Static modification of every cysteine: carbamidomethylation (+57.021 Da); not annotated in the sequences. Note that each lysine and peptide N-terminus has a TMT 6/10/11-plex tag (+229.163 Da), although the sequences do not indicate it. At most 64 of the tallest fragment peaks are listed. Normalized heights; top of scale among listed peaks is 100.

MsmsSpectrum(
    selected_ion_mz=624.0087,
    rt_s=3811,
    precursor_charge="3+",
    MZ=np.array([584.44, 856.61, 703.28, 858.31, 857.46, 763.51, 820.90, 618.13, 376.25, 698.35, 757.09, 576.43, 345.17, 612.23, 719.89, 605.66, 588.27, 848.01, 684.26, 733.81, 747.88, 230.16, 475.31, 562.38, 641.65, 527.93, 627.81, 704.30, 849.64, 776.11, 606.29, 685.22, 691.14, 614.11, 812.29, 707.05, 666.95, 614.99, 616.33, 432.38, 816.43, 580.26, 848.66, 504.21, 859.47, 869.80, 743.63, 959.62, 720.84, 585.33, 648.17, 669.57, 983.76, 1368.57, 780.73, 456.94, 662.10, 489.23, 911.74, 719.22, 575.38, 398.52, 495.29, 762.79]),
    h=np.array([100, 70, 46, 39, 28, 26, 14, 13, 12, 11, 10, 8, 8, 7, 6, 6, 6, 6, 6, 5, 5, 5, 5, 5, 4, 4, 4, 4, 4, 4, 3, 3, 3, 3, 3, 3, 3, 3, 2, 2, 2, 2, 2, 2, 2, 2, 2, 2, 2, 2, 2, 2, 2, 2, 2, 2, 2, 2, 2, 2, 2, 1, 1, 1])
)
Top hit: not identified

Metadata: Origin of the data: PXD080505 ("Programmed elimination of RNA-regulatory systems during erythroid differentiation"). The study covers Homo sapiens and Mus musculus. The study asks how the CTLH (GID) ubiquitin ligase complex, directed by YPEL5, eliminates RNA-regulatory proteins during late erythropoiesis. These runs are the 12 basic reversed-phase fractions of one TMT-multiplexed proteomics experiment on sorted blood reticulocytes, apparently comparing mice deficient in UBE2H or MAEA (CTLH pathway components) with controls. Conditions of this sample: material: sorted blood reticulocytes; method: TMT multiplexed, SPS-MS3 with FAIMS; fraction: BPRP fraction 05. Digestion: trypsin. Fragmentation mode: CID. Fragments were measured at unit resolution, so match them within 0.5 m/z.